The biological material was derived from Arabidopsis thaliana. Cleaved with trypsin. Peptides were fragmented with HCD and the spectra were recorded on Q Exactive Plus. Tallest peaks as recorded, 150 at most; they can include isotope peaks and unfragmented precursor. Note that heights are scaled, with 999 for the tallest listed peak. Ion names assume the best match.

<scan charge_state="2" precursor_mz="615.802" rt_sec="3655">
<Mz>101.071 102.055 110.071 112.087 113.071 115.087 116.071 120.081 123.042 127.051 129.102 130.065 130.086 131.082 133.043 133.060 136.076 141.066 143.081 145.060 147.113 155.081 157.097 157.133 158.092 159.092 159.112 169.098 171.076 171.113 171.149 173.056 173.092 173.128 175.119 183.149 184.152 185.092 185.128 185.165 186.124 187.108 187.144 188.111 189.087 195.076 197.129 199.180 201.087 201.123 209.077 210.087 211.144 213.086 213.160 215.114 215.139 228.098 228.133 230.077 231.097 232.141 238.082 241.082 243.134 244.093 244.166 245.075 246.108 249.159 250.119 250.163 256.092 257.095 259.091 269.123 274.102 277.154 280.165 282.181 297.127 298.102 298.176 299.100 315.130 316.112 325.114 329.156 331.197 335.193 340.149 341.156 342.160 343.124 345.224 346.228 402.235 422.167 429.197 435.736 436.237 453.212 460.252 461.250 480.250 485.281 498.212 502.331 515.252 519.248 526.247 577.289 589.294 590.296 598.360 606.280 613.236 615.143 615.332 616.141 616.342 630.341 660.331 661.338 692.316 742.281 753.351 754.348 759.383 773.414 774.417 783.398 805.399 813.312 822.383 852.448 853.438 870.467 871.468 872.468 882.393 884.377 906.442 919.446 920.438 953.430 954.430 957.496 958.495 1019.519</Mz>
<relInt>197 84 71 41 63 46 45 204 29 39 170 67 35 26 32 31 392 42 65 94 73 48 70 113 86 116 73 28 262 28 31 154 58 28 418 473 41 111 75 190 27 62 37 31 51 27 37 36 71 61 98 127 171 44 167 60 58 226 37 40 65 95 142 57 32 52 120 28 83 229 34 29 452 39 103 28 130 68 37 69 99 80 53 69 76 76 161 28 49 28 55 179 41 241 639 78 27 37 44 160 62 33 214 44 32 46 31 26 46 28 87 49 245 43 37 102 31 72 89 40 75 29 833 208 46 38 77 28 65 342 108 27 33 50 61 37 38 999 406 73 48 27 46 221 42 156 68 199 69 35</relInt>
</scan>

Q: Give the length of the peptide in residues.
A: It has 12 residues.

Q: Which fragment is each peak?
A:
102.055  E immonium
112.087  R-NH3 immonium
145.060  a2
157.097  SP-CO internal
157.133  IA-CO internal
158.092  y1-NH3
171.076  TS-H2O internal
171.113  IG internal
173.056  b2
173.092  AE-CO internal
175.119  y1
183.149  PI-CO internal
184.152  PI-CO internal M+1
185.092  SP internal
185.128  IA internal
189.087  TS internal
201.087  AE internal
211.144  PI internal
215.114  y2-NH3
232.141  y2
245.075  ED internal
246.108  a3
256.092  b3-H2O
257.095  b3-H2O M+1
274.102  b3
280.165  SPI-H2O internal
282.181  PIA internal
298.102  AED-H2O internal
298.176  SPI internal
316.112  AED internal
343.124  b4-H2O
345.224  y3
346.228  y3 M+1
429.197  IAED internal
435.736  y8²⁺
436.237  y8²⁺ M+1
460.252  y4
526.247  PIAED internal
589.294  y5
590.296  y5 M+1
660.331  y6
661.338  y6 M+1
773.414  y7
774.417  y7 M+1
852.448  y8-H2O
853.438  y8-NH3
870.467  y8
871.468  y8 M+1
872.468  y8 M+2
957.496  y9
958.495  y9 M+1

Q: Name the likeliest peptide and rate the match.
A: DGTSPIAEDIGR
Estimated confidence: 99%